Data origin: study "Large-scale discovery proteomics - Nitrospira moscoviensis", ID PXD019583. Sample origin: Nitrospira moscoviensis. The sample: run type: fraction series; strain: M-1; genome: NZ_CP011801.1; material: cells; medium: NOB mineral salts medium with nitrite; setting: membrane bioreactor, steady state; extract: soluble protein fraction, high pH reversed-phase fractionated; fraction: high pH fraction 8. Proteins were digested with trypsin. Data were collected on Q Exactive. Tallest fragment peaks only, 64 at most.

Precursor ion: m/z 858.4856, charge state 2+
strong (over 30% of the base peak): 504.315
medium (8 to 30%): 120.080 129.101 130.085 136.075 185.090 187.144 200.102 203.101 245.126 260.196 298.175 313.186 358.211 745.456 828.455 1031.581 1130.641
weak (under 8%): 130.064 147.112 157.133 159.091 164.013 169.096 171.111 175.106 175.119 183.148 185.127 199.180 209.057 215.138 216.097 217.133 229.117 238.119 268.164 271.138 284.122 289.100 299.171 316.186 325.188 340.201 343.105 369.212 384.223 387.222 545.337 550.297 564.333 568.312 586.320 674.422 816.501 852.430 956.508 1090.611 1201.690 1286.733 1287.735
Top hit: TTLAQAVSQAAGIPFLK
How sure: near certain
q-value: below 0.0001
Protein: Shikimate kinase (NITMOv2_3438, A0A0K2GFU0)
Residues: 20-36
Protein's organism: Nitrospira moscoviensis
Order taken from the database: S8-Q9, G12-I13, P14-F15
Ions assigned: 147.112 (y1); 260.196 (y2); 504.315 (y4); 674.422 (y6); 745.456 (y7); 816.501 (y8); 1031.581 (y10); 1130.641 (y11); 1201.690 (y12); 203.101 (b2); 316.186 (b3); 387.222 (b4); 586.320 (b6); 129.101 (y1-H2O); 130.085 (y1-NH3); 185.090 (b2-H2O); 298.175 (b3-H2O); 369.212 (b4-H2O); 568.312 (b6-H2O); 175.106 (a2); 157.133 (internal LA-CO); 171.111 (internal AV); 185.127 (internal LA); 187.144 (internal TL-CO); 200.102 (internal AQ); 215.138 (internal TL); 216.097 (internal SQ); 217.133 (internal PF-CO); 245.126 (internal PF); 268.164 (internal GIP); 271.138 (internal AQA); 299.171 (internal QAV); 313.186 (internal LAQ); 358.211 (internal IPF); 384.223 (internal LAQA); 120.080 (immonium F)